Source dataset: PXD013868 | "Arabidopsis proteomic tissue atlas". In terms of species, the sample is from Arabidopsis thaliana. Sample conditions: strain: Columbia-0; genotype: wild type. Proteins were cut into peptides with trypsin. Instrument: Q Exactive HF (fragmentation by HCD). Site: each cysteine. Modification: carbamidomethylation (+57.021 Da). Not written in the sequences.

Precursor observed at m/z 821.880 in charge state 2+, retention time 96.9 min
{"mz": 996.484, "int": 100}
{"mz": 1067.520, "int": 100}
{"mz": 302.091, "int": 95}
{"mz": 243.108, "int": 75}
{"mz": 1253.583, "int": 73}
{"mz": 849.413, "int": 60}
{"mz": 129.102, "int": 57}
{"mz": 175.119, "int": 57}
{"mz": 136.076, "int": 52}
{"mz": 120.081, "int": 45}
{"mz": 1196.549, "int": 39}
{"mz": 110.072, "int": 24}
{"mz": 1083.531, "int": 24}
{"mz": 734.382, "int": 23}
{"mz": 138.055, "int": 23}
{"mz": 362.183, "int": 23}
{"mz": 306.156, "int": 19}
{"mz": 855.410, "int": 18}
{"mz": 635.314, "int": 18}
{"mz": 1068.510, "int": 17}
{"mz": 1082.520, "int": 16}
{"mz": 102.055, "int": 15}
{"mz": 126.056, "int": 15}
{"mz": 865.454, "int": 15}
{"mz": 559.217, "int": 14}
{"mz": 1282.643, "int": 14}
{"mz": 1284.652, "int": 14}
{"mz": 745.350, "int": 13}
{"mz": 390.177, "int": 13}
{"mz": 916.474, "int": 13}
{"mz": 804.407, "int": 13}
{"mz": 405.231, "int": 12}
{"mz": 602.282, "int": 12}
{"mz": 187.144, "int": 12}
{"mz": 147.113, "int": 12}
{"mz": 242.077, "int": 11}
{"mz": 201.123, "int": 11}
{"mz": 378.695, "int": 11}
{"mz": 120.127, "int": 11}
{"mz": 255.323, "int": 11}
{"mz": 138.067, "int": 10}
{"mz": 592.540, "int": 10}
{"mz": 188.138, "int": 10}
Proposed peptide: AGNFGEAFDTLDVMR (99%)
Mods: none
Chemical formula: C71H107N19O24S
Bonds covered: 10 of 14
Neutral mass: 1641.745 Da
Fragment assignments:
- 102.06: immonium E
- 120.08: immonium F
- 175.12: y1
- 243.11: b3
- 306.16: y2
- 362.18: a4
- 390.18: b4
- 405.23: y3
- 559.22: b6-NH3
- 734.38: y6
- 849.41: y7
- 996.48: y8
- 1067.52: y9
- 1196.55: y10
- 1253.58: y11